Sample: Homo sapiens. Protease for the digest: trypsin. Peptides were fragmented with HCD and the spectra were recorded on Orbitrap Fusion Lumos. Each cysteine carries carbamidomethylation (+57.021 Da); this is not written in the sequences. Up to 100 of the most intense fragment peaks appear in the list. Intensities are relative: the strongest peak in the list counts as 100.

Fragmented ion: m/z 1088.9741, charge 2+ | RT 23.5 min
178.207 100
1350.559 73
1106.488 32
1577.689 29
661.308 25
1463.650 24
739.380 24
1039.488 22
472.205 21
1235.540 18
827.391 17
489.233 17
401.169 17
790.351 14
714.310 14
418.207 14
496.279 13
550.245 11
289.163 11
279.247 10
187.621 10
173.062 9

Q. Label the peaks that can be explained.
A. 289.163 = y2 +NR | 418.207 = y3 +E | 661.308 = y5 +GW | 790.351 = y6 +E | 1106.488 = y9 +NTT | 1235.540 = y10 +E | 1350.559 = y11 +D | 1463.650 = y12 +L | 1577.689 = y13 +N | 401.169 = b4 | 472.205 = b5 +A | 714.310 = b7 +QN | 827.391 = b8 +L

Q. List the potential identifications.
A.
* SPSEAQNLDENTTEGWENR, confident

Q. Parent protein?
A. Histone-lysine N-methyltransferase SETD5 (SETD5, Q9C0A6), residues 191 to 209.

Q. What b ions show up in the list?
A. b4, b5, b7 and b8.